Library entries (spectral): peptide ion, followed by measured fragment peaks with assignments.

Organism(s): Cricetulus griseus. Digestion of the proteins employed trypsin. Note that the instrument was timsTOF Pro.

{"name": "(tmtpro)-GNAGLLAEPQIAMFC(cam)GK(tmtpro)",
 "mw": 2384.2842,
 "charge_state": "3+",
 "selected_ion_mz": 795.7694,
 "productMz": [115.086,136.076,155.082,159.079,198.125,201.094,226.123,239.151,253.147,255.250,257.255,261.270,263.275,265.284,333.189,339.208,349.181,450.288,488.758,508.339,547.322,566.312,604.330,668.373,678.405,717.418,736.390,815.432,830.499,863.133,901.541,946.482,1017.487,1030.585,1051.503,1115.115,1213.725,1569.921,1586.981,2385.357],
 "rel_int": [9,8,4,8,8,5,10,10,66,100,99,71,85,98,3,4,5,4,4,14,6,3,8,16,4,25,3,17,22,3,23,4,4,24,3,5,6,6,5,15],
 "ion": ["","","","","","","","","","","","","","","","","","","","y2","b3","","b4","y3","","b5","","y4","b6","","b7","y5","","b8","","","","","",""]}
Confidence: 0.99

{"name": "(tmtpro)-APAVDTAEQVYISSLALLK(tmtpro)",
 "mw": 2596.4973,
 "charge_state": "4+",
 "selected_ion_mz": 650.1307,
 "productMz": [114.051,120.081,121.078,136.076,145.096,159.087,171.090,203.121,219.129,251.250,255.250,259.262,261.272,265.284,281.195,287.193,307.172,309.185,323.177,345.205,376.252,397.309,401.233,407.287,421.240,451.317,544.339,564.403,565.315,643.407,677.483,685.417,690.394,748.524,758.437,930.527,1059.567,1123.626,1677.909,2182.145],
 "rel_int": [5,27,5,64,9,10,13,9,10,91,100,97,94,95,5,22,5,10,6,22,18,5,7,5,5,20,24,25,4,16,7,11,5,5,20,9,10,6,7,9],
 "ion": ["","","","Y immonium","","","","","","","","","","","","","","","","","b1","","","","","y1","b3","y2","","b4","y3","","","y4","b5","b7","b8","","",""]}
Confidence: 0.99